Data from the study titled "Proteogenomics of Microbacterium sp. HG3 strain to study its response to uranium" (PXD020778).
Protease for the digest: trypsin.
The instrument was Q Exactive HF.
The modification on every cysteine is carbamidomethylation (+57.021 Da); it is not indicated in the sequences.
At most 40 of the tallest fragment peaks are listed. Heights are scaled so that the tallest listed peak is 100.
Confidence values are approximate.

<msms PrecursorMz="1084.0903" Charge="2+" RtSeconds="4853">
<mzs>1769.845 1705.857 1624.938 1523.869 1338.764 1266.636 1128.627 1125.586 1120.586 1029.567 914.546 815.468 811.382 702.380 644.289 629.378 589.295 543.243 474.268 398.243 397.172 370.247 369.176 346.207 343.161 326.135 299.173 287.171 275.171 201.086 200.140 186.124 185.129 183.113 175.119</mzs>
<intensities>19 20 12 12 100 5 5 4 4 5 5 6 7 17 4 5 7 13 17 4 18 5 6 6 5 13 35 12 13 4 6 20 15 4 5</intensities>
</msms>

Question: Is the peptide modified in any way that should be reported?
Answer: Nope.

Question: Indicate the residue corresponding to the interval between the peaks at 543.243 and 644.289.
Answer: Difference 101.046, in line with threonine (T) (residue mass 101.048).

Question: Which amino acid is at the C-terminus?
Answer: The residue is lysine (K).

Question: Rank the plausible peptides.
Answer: QVDAETGKPLVDVILDQAGAK
Certainty: 0.90

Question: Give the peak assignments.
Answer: 1338.764: y13; 186.124: int(GK); 397.172: b4-NH3; 474.268: y5; 702.380: y7; 275.171: y3; 543.243: b5; 326.135: b3-NH3; 1523.869: y15; 287.171: int(TGK); 1624.938: y16; 589.295: y6; 346.207: y4; 815.468: y8; 200.140: a2; 1128.627: y11; 343.161: b3; 1029.567: y10; 1120.586: b11-H2O; 644.289: b6; 201.086: int(AE)

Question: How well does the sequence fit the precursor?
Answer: From the calculated m/z, 1084.0839, an error of +5.9 ppm follows.

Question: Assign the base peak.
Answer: The signal at m/z 1338.764 is annotated y13: the last 13 residues (PLVDVILDQAGAK), charge 1+.

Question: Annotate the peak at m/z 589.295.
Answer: mz=589.295; ion=y6; description=the last 6 residues (DQAGAK), charge 1+

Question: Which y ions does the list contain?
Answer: y3, y4, y5, y6, y7, y8, y10, y11, y13, y15 and y16.